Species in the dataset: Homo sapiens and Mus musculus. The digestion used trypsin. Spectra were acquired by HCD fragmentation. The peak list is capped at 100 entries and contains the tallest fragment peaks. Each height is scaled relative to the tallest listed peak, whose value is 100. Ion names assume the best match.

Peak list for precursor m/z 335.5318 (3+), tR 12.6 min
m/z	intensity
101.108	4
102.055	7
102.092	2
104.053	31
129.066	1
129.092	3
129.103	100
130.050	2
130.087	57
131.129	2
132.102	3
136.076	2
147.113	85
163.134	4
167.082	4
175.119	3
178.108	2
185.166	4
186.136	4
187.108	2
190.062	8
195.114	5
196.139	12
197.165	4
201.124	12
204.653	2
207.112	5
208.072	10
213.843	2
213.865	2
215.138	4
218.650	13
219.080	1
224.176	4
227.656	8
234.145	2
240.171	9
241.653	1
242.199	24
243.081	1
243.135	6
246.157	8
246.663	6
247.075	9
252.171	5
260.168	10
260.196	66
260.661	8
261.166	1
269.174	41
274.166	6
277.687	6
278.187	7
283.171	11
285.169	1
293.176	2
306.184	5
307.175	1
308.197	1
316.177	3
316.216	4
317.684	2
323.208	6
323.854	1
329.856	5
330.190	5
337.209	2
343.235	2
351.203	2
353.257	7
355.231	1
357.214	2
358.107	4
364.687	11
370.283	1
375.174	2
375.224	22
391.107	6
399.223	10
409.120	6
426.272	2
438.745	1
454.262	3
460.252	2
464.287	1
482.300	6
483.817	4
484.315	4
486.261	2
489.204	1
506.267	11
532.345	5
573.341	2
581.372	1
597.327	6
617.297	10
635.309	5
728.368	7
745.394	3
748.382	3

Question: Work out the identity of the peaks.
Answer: 147.113 [y1 +K] | 260.196 [y2 +L] | 375.224 [y3 +D] | 506.267 [y4 +M] | 635.309 [y5 +E] | 748.382 [y6 +L] | 438.745 [y7^2 +K] | 129.103 [b2^2 +KK] | 370.283 [b3 +L] | 745.394 [b6 +EMD] | 130.087 [y1-NH3] | 357.214 [y3-H2O] | 617.297 [y5-H2O] | 240.171 [b2-NH3] | 353.257 [b3-NH3] | 482.300 [b4-NH3] | 241.653 [b4-NH3^2] | 307.175 [b5-NH3^2] | 728.368 [b6-NH3] | 364.687 [b6-NH3^2] | 101.108 [a1] | 329.856 [p-NH3^3] | 215.138 [internal LE-CO] | 219.080 [internal MD-CO] | 243.135 [internal LE] | 247.075 [internal MD] | 489.204 [internal LEMD] | 102.055 [Imm-E] | 104.053 [Imm-M] | 330.190 [p-NH3^3+i]

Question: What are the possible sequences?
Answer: KKLEMDLK 99%